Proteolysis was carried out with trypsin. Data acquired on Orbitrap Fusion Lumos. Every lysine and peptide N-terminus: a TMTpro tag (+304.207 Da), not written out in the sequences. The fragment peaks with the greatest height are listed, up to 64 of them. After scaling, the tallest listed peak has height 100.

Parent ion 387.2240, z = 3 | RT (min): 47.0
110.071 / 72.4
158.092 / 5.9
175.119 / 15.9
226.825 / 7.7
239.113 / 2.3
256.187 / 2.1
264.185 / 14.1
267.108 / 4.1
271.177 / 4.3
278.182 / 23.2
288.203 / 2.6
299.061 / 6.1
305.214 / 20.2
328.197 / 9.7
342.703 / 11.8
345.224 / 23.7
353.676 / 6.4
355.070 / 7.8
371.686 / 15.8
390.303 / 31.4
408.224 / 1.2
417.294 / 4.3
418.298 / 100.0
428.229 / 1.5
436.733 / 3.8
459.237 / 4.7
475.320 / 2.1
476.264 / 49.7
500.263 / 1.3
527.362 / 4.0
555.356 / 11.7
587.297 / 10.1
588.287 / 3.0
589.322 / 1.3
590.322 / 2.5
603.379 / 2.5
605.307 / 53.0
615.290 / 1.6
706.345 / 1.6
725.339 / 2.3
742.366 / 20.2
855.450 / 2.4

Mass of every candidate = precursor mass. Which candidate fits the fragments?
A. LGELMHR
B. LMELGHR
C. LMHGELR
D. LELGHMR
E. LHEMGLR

LHEMGLR, labeled E. Matching b and y ions: 5 for A, 4 for B, 6 for C, 4 for D and 13 for E.

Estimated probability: 99%
Peak identities: imm H at 110.071, y1-NH3 at 158.092, y1 at 175.119, int. HE-CO at 239.113, int. HE at 267.108, y2-NH3 at 271.177, b2++ at 278.182, y2 at 288.203, tag ion at 305.214, y3-NH3 at 328.197, b3++ at 342.703, y3 at 345.224, y6++ at 371.686, a1 at 390.303, b4++ at 408.224, b1 at 418.298, b5++ at 436.733, y4-NH3 at 459.237, y4 at 476.264, a2 at 527.362, b2 at 555.356, y5-H2O at 587.297, y5 at 605.307, y6-NH3 at 725.339, y6 at 742.366